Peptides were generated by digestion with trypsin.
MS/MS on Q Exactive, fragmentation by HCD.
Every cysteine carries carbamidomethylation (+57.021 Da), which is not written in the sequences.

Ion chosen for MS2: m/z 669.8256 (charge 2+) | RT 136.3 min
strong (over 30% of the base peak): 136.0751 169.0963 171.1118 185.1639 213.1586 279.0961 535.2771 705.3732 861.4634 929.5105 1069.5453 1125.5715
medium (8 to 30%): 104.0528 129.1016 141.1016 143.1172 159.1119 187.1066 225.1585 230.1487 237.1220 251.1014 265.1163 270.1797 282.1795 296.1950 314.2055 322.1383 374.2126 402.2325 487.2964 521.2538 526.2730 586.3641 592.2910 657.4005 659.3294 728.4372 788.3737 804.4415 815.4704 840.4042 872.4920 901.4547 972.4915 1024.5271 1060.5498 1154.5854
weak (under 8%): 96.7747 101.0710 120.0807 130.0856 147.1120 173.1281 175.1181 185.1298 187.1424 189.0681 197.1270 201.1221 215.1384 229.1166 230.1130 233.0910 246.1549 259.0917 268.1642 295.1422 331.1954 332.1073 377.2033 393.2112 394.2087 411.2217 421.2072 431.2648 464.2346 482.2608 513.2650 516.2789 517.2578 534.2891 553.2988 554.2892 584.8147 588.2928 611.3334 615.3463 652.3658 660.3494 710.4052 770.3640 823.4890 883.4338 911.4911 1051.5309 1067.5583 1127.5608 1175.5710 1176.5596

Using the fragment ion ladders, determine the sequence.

At charge 2+, a precursor m/z of 669.8256 gives a neutral mass of 1337.637 Da.

y series, read from the C-terminus, beginning at water plus a proton (19.018):
y1 175.1181: +156.1003 = R
y2 246.1549: +71.0368 = A
y(n) 374.2126: +128.0577 = a gap that fits Q, or A + G (order open)
y(n) 487.2964: +113.0838 = L/I
y(n) 586.3641: +99.0677 = V
y(n) 657.4005: +71.0364 = A
y(n) 728.4372: +71.0367 = A
y(n) 815.4704: +87.0332 = S
y(n) 872.4920: +57.0216 = G
y(n) 929.5105: +57.0185 = G
y(n) 1060.5498: +131.0393 = M
y(n) 1175.5710: +115.0212 = D
The last y ion falls 163.07 short of MH+, which corresponds to Y

Combined: YDMGGSAAVL<gap 128.0577>AR. These steps give only the mass of each gap. L is written for L/I.

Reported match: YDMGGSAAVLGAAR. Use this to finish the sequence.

128.0577: GA, 128.059 by calculation
Calculated mass 1337.640 Da; observed 1337.637 Da.

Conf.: 0.99
Ions assigned:
- immonium M, 104.0528
- immonium Y, 136.0751
- y1, 175.1181
- internal-SAA, 230.1130
- y2, 246.1549
- a2, 251.1014
- internal-VLG, 270.1797
- b2, 279.0961
- y4, 374.2126
- y5, 487.2964
- y6, 586.3641
- y13^2, 588.2928
- y7, 657.4005
- y8, 728.4372
- y9, 815.4704
- y10, 872.4920
- y11, 929.5105
- y12, 1060.5498
- y13, 1175.5710